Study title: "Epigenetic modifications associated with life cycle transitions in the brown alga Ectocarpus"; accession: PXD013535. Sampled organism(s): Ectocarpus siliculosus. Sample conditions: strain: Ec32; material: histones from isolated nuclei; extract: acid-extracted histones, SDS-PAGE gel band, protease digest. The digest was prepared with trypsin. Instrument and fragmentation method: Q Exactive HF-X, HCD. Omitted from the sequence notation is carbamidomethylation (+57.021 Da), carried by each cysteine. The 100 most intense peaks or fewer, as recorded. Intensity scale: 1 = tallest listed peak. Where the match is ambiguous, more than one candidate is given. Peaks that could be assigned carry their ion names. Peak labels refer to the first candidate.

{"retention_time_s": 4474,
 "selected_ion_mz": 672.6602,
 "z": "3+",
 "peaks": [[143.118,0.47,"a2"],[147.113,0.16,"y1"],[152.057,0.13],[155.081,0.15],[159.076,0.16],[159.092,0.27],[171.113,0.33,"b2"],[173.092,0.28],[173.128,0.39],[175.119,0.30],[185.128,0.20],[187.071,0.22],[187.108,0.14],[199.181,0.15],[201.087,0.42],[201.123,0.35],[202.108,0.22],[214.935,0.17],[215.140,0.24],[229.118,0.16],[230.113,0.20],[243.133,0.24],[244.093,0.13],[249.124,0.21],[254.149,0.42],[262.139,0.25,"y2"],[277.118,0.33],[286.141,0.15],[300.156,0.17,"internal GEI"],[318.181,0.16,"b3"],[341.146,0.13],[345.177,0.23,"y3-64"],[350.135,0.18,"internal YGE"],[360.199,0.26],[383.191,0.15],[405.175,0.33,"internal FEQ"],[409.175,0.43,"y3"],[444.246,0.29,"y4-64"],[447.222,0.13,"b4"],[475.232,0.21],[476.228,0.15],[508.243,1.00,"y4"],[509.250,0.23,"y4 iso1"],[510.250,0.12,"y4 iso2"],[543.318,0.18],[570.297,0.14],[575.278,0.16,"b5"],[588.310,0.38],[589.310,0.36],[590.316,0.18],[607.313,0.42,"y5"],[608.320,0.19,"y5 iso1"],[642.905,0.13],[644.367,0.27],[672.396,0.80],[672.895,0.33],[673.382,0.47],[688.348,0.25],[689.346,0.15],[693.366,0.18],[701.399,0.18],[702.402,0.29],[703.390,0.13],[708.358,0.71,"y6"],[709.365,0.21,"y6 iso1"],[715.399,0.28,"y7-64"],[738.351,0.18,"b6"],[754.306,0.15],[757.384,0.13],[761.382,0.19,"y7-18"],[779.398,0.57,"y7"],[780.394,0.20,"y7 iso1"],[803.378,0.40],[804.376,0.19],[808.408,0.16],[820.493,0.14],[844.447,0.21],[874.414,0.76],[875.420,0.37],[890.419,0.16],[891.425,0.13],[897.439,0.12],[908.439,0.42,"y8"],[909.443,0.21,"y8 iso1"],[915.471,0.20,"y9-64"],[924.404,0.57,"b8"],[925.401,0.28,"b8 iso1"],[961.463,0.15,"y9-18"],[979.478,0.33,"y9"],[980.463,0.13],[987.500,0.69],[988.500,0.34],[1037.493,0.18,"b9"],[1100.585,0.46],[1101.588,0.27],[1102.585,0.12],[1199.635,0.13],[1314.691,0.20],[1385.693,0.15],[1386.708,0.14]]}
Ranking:
#1 AVFEQYGEIAEATVVM[+15.9949]DK, confident
Share of listed intensity explained: 38%
Bond coverage: 15 of 17
Source protein: RRM domain-containing protein (Uncharacterized, D7FN41)
Protein positions: 181-198
Species: Ectocarpus siliculosus
Observed mass: 2014.959 Da
Residues whose order the peaks leave open: A1-V2, G7-E8
Another precursor seems to contribute: ASIETQADVLLADVNHYR [z=3] - b2 159.08, y1 175.12, y5 688.35, y6 803.38, y7 874.41, y8 987.50, y9 1100.59